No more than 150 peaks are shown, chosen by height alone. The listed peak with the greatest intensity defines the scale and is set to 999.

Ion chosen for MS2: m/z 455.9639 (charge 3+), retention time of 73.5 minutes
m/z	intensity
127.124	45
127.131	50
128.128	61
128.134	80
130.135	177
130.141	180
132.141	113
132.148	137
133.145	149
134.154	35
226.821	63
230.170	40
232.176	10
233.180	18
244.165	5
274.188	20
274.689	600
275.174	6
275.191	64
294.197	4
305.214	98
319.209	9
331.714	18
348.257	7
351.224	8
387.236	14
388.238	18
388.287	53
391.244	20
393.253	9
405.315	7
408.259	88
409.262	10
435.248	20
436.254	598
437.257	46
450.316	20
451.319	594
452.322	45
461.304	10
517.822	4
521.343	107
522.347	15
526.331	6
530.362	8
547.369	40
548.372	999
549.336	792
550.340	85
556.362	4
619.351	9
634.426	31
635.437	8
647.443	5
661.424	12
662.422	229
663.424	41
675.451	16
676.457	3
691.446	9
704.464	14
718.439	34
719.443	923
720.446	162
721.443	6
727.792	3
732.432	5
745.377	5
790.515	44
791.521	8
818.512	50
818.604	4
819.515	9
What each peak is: 451.319 [y1+ +K[+304.2071]], 548.372 [y2+ +P], 274.689 [y2++], 647.443 [y3+ +V], 704.464 [y4+ +G], 436.254 [b1+ +[+304.2071]-M], 549.336 [b2+ +I], 662.422 [b3+ +I], 719.443 [b4+ +G], 818.512 [b5+ +V], 530.362 [y2-H2O+], 408.259 [a1+], 521.343 [a2+], 634.426 [a3+], 691.446 [a4+], 790.515 [a5+], 305.214 [whole tag], 127.124 [reporter ion], 127.131 [reporter ion], 128.128 [reporter ion], 128.134 [reporter ion], 130.135 [reporter ion], 130.141 [reporter ion], 132.141 [reporter ion], 132.148 [reporter ion], 133.145 [reporter ion], 134.154 [reporter ion], 275.191 [y2++ isotope], 409.262 [a1+ isotope], 437.257 [b1+ isotope], 452.322 [y1+ isotope], 522.347 [a2+ isotope], 550.340 [b2+ isotope], 663.424 [b3+ isotope], 720.446 [b4+ isotope], 721.443 [b4+ 2nd isotope], 791.521 [a5+ isotope], 819.515 [b5+ isotope]
Assignment: [+304.2071]-MIIGVPK[+304.2071] - 99%
Mods: a TMTpro tag on the N-terminus and a TMTpro tag on K7
Calculated mass: 1364.8711 Da
Precursor error: -0.9 ppm
Backbone bonds with an ion: 6 of 6
Protein match: Alanine dehydrogenase (alaDH, Q6MKC3)
Residues: 1-7
Species: Bdellovibrio bacteriovorus
Measured neutral mass: 1364.870 Da

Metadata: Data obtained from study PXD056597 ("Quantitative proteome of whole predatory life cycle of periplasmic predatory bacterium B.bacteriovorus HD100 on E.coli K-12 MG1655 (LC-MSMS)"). The material is from Bdellovibrio bacteriovorus HD100. The sample: strain: HD100 and K-12 MG1655; material: cell pellet; genotype: wild type; medium: Ca/HEPES buffer. For digestion, trypsin was used. Acquired on Orbitrap Fusion Lumos.